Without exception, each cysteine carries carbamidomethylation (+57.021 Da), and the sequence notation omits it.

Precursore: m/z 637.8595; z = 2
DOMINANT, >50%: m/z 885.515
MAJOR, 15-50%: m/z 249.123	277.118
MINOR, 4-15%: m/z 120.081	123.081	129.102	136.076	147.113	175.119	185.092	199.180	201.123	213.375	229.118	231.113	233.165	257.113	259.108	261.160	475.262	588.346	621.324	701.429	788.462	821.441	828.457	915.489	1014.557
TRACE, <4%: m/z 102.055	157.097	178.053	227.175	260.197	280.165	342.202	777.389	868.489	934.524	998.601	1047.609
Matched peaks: a1 at 102.055 | Imm-F at 120.081 | internal PS-CO at 157.097 | y1 at 175.119 | internal PS at 185.092 | internal IL-CO at 199.180 | internal SI at 201.123 | internal IL at 227.175 | internal FI-CO at 233.165 | a2 at 249.123 | b2-H2O at 259.108 | internal FI at 261.160 | b2 at 277.118 | y4 at 475.262 | y5 at 588.346 | y6 at 701.429 | y7 at 788.462 | y8-NH3 at 868.489 | y8 at 885.515 | y9 at 998.601
Peptide matches: {"EFIPSILNVSR": 0.99}
Elemental formula: C58H95N15O17
Calculated mass: 1273.7030 Da
Bonds covered: 7 of 10
Observed mass: 1273.704 Da

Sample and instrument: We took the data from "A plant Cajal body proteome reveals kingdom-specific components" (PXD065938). In terms of species, the sample is from Nicotiana benthamiana. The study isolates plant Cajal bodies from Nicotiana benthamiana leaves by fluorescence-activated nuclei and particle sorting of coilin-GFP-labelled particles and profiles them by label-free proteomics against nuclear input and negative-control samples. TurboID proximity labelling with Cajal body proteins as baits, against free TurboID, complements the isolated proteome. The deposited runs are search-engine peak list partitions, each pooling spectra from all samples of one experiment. The sample: material: leaf; extract: streptavidin-enriched biotinylated proteins; treatment: biotin labelling; method: Q Exactive HF, top7; pooled peak list. The digest was prepared with trypsin. Note that fragments of known charge are reported as if singly charged.